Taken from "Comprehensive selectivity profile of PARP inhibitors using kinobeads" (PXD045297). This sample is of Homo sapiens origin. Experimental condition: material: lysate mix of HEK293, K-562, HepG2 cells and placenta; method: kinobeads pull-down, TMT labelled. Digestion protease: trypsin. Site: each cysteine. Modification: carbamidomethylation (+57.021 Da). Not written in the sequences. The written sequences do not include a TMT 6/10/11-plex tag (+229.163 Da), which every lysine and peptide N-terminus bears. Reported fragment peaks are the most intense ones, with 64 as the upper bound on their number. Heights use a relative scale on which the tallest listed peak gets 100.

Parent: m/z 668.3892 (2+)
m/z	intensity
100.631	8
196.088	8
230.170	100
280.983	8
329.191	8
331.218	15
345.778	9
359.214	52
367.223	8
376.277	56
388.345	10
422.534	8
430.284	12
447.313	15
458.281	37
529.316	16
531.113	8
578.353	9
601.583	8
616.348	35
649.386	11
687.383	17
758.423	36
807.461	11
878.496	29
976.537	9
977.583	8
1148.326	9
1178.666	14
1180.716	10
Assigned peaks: 230.17 (cleaved tag); 331.22 (a1); 359.21 (b1); 376.28 (y1); 430.28 (a2); 447.31 (y2); 458.28 (b2); 529.32 (b3); 578.35 (y3); 616.35 (b4); 649.39 (y4); 687.38 (b5); 758.42 (b6); 807.46 (y6); 878.50 (y7)
Likeliest peptide: EVASAAMAK
Probability correct: 0.99
PTMs: only the fixed ones | Chemical formula: C52[13C]8H104N12[15N]2O17S | Theoretical neutral mass: 1334.7634 Da | Precursor error: +0.4 ppm | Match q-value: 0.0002 | Species: Homo sapiens | Measured neutral mass: 1334.764 Da | Order not shown by the fragments: none